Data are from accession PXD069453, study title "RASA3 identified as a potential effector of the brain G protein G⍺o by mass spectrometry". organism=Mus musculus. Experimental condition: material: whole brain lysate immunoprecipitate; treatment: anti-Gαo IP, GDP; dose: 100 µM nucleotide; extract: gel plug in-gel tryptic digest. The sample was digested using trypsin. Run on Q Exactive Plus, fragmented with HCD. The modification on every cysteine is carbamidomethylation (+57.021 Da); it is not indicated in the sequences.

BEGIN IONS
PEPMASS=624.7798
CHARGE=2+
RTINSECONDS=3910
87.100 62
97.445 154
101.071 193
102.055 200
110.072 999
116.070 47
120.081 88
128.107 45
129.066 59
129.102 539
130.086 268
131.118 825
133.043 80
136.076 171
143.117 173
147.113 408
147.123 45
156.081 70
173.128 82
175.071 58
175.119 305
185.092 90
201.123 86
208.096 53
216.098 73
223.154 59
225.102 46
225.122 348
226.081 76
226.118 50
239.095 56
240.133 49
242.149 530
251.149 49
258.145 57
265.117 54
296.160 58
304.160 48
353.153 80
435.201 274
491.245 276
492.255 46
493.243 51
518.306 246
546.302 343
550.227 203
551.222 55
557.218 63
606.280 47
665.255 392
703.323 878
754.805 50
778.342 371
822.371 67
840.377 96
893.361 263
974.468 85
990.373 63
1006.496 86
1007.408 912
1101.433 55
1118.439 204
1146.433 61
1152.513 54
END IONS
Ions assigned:
175.119  y1
304.160  y2
435.201  y3
550.227  y4
665.255  y5
778.342  y6
893.361  y7
1007.408  y8
242.149  b2
990.373  y8-NH3
1118.439  y9-NH3
225.122  b2-NH3
101.071  immonium Q
102.055  immonium E
ID: LQNDLDDMER - very high
Share of listed intensity explained: 36%
Cleavages seen: 8 of 9
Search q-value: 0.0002
Taxon: Mus musculus